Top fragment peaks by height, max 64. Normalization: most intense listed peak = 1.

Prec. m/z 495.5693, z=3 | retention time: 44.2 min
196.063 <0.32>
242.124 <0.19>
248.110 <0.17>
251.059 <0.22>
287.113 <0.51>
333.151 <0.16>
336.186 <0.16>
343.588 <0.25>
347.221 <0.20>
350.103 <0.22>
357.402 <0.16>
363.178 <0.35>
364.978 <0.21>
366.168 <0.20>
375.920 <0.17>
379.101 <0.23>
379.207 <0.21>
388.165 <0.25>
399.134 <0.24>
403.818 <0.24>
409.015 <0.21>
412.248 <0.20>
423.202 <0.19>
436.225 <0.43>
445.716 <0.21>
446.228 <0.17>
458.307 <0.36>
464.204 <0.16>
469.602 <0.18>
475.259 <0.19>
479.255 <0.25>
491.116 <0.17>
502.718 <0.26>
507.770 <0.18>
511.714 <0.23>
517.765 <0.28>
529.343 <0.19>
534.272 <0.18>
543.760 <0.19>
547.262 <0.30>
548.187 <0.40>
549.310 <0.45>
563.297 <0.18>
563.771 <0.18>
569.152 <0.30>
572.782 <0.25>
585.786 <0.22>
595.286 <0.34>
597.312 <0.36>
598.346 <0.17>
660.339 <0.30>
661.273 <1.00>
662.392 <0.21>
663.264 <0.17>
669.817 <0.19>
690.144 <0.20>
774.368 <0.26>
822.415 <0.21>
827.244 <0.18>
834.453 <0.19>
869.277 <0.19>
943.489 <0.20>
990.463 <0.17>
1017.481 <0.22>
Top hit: FQGLQHLLC(cam)THM, probability 0.99
Modifications: carbamidomethylation on C9 | Chemical formula: C65H101N19O17S2 | Calculated mass: 1483.7064 Da | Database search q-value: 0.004 | Precursor neutral mass: 1483.686 Da | Termini: one end was not made by the enzyme | Order not fixed by the main ion series: F1-G3, Q5-H6, H11-M12
Fragment assignments:
661.27	y5
287.11	y2
548.19	y4
774.37	y6
388.17	y3
446.23	b4
333.15	b3

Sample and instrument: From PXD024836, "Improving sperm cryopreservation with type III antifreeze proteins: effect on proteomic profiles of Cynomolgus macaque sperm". Experimental condition: organism: Macaca fascicularis; material: sperm. The enzyme used for digestion was trypsin. MS used: timsTOF Pro.